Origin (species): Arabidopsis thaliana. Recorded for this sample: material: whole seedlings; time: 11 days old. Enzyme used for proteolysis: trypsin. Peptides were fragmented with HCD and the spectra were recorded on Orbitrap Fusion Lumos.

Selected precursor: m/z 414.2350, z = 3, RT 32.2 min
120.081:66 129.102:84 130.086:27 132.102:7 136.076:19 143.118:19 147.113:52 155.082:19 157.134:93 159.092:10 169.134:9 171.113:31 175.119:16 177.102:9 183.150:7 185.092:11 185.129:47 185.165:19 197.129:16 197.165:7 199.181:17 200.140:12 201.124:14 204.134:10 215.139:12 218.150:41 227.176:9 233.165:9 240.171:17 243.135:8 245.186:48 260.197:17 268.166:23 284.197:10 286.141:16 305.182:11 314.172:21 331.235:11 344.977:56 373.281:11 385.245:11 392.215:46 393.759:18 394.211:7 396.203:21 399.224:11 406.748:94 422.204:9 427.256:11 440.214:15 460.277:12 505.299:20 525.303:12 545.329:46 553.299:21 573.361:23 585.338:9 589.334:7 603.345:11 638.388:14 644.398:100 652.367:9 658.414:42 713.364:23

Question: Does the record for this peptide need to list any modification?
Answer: No modification to report.

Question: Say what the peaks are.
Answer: 120.081 [F immonium]; 129.102 [y1-H2O]; 130.086 [y1-NH3]; 147.113 [y1]; 200.140 [b2]; 305.182 [y3]; 392.215 [y4]; 505.299 [y5]; 585.338 [y10²⁺]; 589.334 [b5]; 652.367 [y6]

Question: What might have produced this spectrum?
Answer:
- AKEFLFISGTK (prob. 0.99)

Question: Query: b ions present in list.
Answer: b2 and b5.

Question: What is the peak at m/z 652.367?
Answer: The signal at m/z 652.367 corresponds to y6, namely the last 6 residues (FISGTK), charge 1+.